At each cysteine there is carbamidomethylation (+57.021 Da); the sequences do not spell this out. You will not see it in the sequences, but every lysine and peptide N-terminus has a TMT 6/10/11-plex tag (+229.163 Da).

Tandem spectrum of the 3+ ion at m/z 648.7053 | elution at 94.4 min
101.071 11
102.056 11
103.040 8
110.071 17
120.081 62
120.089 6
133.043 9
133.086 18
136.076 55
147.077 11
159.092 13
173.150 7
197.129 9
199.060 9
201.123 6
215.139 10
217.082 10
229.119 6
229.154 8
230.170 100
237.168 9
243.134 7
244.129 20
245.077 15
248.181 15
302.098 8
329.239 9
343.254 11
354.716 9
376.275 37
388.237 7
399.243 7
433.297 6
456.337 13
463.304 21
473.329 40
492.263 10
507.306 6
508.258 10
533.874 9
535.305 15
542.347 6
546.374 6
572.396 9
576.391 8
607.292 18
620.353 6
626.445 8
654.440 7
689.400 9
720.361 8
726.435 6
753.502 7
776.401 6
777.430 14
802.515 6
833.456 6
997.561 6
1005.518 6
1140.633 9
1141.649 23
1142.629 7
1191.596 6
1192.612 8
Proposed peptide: ALGPSAAAELEELSK, probability 0.55
Ion assignments: 376.275 -> y1, 463.304 -> y2, 576.391 -> y3, 726.435 -> b6, 997.561 -> b9, 102.056 -> Imm-E, 230.170 -> tag ion

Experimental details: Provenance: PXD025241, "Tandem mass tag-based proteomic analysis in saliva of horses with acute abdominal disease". This sample is of Equus caballus origin. Digest: trypsin. Spectra from Q Exactive Plus.